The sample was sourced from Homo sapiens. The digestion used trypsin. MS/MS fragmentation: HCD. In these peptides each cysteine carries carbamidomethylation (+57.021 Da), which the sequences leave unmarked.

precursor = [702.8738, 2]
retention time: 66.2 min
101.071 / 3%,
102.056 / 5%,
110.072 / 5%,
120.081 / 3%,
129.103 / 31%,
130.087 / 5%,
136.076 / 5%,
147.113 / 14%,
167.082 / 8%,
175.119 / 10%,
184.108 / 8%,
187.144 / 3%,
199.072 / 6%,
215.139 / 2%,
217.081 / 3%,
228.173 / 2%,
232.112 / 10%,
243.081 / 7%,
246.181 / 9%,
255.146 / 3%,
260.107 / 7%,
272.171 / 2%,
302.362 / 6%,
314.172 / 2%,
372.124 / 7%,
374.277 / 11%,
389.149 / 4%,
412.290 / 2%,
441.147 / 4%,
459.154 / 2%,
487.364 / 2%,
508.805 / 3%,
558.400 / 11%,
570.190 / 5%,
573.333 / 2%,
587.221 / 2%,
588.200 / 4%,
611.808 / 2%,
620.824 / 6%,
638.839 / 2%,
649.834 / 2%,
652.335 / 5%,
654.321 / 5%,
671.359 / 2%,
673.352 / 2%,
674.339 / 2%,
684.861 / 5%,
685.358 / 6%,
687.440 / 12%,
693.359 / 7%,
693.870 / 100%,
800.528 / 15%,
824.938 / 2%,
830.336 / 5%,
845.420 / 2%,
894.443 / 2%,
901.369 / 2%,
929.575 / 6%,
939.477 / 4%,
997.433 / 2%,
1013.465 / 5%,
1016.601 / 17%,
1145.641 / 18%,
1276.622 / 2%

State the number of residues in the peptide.
A total of 12 residues.

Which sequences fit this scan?
  QMESELEALKVK [0.99]

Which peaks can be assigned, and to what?
693.870 -> prec-H2O 2+; 129.103 -> y1-H2O; 1145.641 -> y10; 1016.601 -> y9; 800.528 -> y7; 147.113 -> y1; 687.440 -> y6; 558.400 -> y5; 374.277 -> y3; 232.112 -> a2; 246.181 -> y2; 372.124 -> b3-NH3; 260.107 -> b2; 243.081 -> b2-NH3; 199.072 -> internal ES-H2O; 929.575 -> y8; 620.824 -> b11-H2O 2+; 130.087 -> y1-NH3; 1013.465 -> b9-H2O; 830.336 -> b7-NH3; 102.056 -> imm. E; 588.200 -> b5-NH3; 389.149 -> b3; 508.805 -> y9 2+; 217.081 -> internal ES; 101.071 -> a1; 487.364 -> y4; 901.369 -> b8-NH3; 573.333 -> y10 2+; 459.154 -> b4-NH3; 638.839 -> y11 2+; 228.173 -> y2-H2O; 314.172 -> internal LEA; 412.290 -> internal ALKV; 587.221 -> b5-H2O

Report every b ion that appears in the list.
b2 and b3.